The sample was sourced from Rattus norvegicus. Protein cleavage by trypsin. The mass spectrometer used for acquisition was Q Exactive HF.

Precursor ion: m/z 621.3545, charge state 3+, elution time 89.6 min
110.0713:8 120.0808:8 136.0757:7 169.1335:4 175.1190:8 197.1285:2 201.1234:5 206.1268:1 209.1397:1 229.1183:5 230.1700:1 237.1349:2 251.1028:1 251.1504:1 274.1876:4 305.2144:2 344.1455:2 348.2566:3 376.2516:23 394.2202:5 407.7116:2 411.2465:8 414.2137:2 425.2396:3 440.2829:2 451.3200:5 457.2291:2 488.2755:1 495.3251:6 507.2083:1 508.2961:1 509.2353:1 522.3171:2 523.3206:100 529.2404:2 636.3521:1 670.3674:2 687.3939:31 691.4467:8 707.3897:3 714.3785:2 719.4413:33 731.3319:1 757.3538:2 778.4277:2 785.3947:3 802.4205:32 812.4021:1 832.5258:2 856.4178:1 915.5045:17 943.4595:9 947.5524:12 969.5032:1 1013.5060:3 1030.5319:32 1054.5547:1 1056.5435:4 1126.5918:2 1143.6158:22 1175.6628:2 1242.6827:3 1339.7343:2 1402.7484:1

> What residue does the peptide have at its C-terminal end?
Arginine (R).

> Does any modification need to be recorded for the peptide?
Yes, the peptide bears a TMTpro tag on the N-terminus.

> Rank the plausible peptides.
(tmtpro)-AFPVLDIDYLHVR (firm)

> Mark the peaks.
110.0713 imm. H, 120.0808 imm. F, 136.0757 imm. Y, 169.1335 internal PV-CO, 175.1190 y1, 197.1285 internal PV, 201.1234 internal LD-CO, 206.1268 y3++, 209.1397 internal HV-CO, 229.1183 internal LD, 237.1349 internal HV, 251.1504 internal LH, 274.1876 y2, 305.2144 tag ion, 344.1455 internal DID, 348.2566 a1, 376.2516 b1, 394.2202 y3-NH3, 411.2465 y3, 414.2137 internal YLH, 425.2396 internal PVLD, 457.2291 internal LDID, 495.3251 a2, 507.2083 internal DIDY, 523.3206 b2, 529.2404 internal DYLH, 670.3674 y11++, 687.3939 y5, 691.4467 a4, 719.4413 b4, 785.3947 y6-NH3, 802.4205 y6, 832.5258 b5, 915.5045 y7, 947.5524 b6, 1013.5060 y8-NH3, 1030.5319 y8, 1126.5918 y9-NH3, 1143.6158 y9, 1175.6628 b8, 1242.6827 y10, 1339.7343 y11

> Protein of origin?
Sodium/hydrogen exchanger 1 (Slc9a1, P26431), residues 92 to 104 (not unique: other genes encoding it, 1).